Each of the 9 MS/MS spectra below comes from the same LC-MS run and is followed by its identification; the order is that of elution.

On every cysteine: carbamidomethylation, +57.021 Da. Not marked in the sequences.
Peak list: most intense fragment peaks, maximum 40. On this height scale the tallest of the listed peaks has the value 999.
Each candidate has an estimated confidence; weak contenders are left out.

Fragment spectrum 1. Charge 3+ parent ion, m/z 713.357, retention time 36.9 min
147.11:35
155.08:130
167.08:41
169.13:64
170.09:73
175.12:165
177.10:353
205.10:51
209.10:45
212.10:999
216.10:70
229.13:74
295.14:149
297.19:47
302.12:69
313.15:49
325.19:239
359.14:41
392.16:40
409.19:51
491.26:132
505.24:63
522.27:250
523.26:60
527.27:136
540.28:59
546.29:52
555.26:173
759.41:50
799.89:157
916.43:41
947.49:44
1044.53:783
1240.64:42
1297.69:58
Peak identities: y11 (1044.53), b6-H2O (522.27), int(PNI) (325.19), int(PGM(+15.99)GPV) (555.26), y17^2 (799.89), b4-H2O (295.14), b3 (216.10), int(PGM(+15.99)) (302.12), b6-NH3 (523.26), b6 (540.28), y14 (1297.69), y6 (546.29), b5-H2O (409.19), y8 (759.41), b4 (313.15), y10 (947.49), y13 (1240.64), y1 (147.11)
Candidate: GGTPNIPGM(+15.99)GPVPGMGRPGASSK, 90%
Chemical formula: C89H148N28O29S2; Bonds covered: 10 of 22

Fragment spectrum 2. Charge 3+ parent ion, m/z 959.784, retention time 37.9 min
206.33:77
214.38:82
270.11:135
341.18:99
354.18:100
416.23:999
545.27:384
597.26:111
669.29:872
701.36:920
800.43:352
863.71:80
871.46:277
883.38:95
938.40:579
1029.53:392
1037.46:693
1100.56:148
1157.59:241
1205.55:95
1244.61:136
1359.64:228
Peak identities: y4 (416.23), y7 (701.36), b7 (669.29), b11 (1037.46), b10 (938.40), y11 (1029.53), y5 (545.27), y8 (800.43), y9 (871.46), y13 (1157.59), y15 (1359.64), y12 (1100.56), y14 (1244.61), int(DPG) (270.11), int(PAGGA) (354.18), b13 (1205.55)
Candidate: GGDRPADPGDVPAGGAGADSGAASAVGVEPGSR, 90%
Chemical formula: C116H185N39O47; Bonds covered: 14 of 32

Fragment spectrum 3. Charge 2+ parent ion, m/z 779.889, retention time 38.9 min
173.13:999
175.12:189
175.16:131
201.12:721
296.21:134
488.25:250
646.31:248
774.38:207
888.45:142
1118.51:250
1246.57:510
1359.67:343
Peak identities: a2 (173.13), b2 (201.12), y4 (488.25), y6 (646.31), y7 (774.38), y1 (175.12)
Candidate: TVLGADDIQSAPSER, 90%
Chemical formula: C64H107N19O26; Bonds covered: 5 of 14

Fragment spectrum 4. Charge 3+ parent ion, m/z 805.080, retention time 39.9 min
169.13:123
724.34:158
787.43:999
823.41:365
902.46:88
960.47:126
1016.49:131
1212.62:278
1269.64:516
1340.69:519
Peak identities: y7 (787.43), y13 (1340.69), y12 (1269.64), b7 (823.41), y11 (1212.62), b6 (724.34), y9 (1016.49), b8 (960.47), y8 (902.46)
Candidate: DRSHVEVHLAGPVNDPETLATR, 90%
Chemical formula: C102H165N33O35; Bonds covered: 9 of 21

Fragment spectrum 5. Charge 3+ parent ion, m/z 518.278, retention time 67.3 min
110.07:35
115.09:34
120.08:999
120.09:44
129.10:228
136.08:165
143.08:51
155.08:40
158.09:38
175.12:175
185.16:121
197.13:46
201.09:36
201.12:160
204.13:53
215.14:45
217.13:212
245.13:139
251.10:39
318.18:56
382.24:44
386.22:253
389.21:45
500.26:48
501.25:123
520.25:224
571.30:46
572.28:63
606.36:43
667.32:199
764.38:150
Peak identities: immonium F (120.08), b7-H2O^2 (386.22), y1-H2O (129.10), y5 (520.25), int(FP-CO) (217.13), y6 (667.32), y7 (764.38), int(FP) (245.13), y3 (318.18), y2 (204.13), y4 (389.21), a2 (215.14)
Candidate: EIKVATFPFMANGK, 90%
Chemical formula: C72H113N17O19S; Bonds covered: 6 of 13

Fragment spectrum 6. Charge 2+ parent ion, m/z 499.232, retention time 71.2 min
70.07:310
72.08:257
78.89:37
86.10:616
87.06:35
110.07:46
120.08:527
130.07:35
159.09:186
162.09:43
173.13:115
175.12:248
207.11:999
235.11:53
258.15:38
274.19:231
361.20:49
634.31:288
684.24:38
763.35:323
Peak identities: a2 (207.11), immonium F (120.08), y5 (763.35), y4 (634.31), y1 (175.12), immonium W (159.09), b2 (235.11), y2 (361.20)
Candidate: SFESWWR, 98%
Chemical formula: C48H60N12O12; Bonds covered: 4 of 6

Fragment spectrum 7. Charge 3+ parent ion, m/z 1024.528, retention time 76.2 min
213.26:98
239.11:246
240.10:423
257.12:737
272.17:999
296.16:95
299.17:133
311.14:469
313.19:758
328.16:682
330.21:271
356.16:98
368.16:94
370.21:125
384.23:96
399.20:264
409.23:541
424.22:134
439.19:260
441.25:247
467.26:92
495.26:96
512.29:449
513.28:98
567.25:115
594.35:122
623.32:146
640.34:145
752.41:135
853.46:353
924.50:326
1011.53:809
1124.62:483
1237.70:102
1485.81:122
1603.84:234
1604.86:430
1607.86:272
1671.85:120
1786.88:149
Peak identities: y2 (272.17), y10 (1011.53), b3 (313.19), int(QQ) (257.12), int(AQQ) (328.16), y3 (409.23), y11 (1124.62), b5 (512.29), y8 (853.46), y9 (924.50), y16-CH4SO (1607.86), int(AQQA) (399.20), b4 (441.25), y17 (1786.88), b6-NH3 (623.32), b6 (640.34), y7 (752.41), b4-NH3 (424.22), int(GAVA) (299.17), y5 (594.35), y16 (1671.85), y12 (1237.70), b5-NH3 (495.26), b3-NH3 (296.16)
Candidate: LAQQAQGAVAAYLDGETM(+15.99)LLSATSAGKHPR, 99%
Chemical formula: C131H215N39O44S; Bonds covered: 15 of 29

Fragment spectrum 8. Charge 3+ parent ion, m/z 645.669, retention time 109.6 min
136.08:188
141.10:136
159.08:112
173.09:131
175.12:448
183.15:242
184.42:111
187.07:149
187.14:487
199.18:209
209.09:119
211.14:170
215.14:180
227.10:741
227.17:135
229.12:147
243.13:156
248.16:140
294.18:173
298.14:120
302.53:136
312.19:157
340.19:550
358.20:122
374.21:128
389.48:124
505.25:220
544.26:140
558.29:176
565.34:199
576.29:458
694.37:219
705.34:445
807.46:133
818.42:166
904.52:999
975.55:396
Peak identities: y8 (904.52), b2-H2O (227.10), b3-H2O (340.19), int(TI-CO) (187.14), y9 (975.55), int(PL-CO) (183.15), y6 (694.37), y5 (565.34), int(TI) (215.14), int(PLEFA) (558.29), int(PL) (211.14), int(LE) (243.13), int(DA) (187.07), int(ID) (229.12), y2 (248.16), b5 (544.26), y7 (807.46), b3 (358.20), int(DA-CO) (159.08)
Candidate: (+42.01)-TTIDAETSVAPLEFAVTK, 90%
Chemical formula: C86H139N19O31; Bonds covered: 8 of 17

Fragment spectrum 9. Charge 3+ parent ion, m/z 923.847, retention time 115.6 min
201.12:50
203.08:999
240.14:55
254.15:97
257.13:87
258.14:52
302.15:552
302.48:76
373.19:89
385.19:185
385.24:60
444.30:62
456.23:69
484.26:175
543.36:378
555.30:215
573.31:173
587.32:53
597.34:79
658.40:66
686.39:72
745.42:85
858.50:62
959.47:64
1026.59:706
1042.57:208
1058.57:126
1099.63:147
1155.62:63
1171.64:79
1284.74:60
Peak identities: b2 (203.08), y10 (1026.59), b3 (302.15), y5 (543.36), b6-H2O (555.30), y20^2 (1042.57), b6 (573.31), b4 (373.19), y7 (745.42), b7 (686.39), a7 (658.40), y8 (858.50), y4 (444.30), int(ASLL) (385.24), int(VAS-H2O) (240.14), int(VAS) (258.14), int(SL) (201.12)
Candidate: AMVASLLGETVSTLRDVPAISDVAVVR, 90%
Chemical formula: C120H209N33O39S; Bonds covered: 10 of 26

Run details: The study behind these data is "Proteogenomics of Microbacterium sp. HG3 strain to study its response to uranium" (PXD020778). The sample is from Microbacterium sp. Conditions of this sample: strain: HG3. Digestion was done with trypsin. Acquired on Q Exactive HF.